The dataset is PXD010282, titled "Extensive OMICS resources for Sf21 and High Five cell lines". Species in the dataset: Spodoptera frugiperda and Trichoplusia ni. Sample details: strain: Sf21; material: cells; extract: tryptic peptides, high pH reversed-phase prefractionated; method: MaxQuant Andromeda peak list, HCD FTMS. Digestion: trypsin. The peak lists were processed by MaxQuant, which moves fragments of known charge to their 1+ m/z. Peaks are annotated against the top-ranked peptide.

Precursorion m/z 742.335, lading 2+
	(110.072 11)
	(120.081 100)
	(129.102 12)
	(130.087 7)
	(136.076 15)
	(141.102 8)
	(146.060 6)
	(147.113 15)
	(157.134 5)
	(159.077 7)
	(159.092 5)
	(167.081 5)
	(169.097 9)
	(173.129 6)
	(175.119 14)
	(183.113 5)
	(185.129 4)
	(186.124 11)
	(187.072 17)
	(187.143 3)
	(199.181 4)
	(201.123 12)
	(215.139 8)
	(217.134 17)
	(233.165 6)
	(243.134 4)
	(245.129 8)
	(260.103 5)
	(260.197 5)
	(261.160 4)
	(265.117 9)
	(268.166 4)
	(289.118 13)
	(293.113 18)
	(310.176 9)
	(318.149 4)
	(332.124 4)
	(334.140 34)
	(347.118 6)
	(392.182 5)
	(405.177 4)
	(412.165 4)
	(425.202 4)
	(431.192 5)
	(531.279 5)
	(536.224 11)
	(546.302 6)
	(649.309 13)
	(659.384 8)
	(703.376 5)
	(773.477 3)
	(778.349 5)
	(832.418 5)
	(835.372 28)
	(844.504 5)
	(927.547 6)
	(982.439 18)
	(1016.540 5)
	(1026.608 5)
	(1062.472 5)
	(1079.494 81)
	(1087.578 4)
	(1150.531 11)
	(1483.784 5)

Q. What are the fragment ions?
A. 120.081 (immonium F), 141.102 (int(AP-CO)), 159.077 (a2), 169.097 (int(AP)), 173.129 (int(IS-CO)), 175.119 (y1), 183.113 (int(IS-H2O)), 187.072 (b2), 201.123 (int(IS)), 215.139 (int(EI-CO)), 217.134 (int(PF-CO)), 243.134 (int(EI)), 245.129 (int(PF)), 334.140 (b3), 405.177 (b4), 431.192 (int(PFGE)), 536.224 (y4), 778.349 (y6), 982.439 (y8), 1062.472 (y9-NH3), 1079.494 (y9), 1150.531 (y10)

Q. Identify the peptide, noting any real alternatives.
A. DAFAPFGEISNC[Carbamidomethyl]R
ID confidence: almost certain

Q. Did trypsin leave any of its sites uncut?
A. It has none.

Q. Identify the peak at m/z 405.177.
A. Assignment for m/z 405.177: b4, i.e. the first 4 residues (DAFA), charge 1+.

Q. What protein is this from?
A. Nucleolysin TIAR isoform X1 (LOC118275423, A0A2H1WI71, Spodoptera frugiperda), residues 114 to 126 (shared; other genes: 1).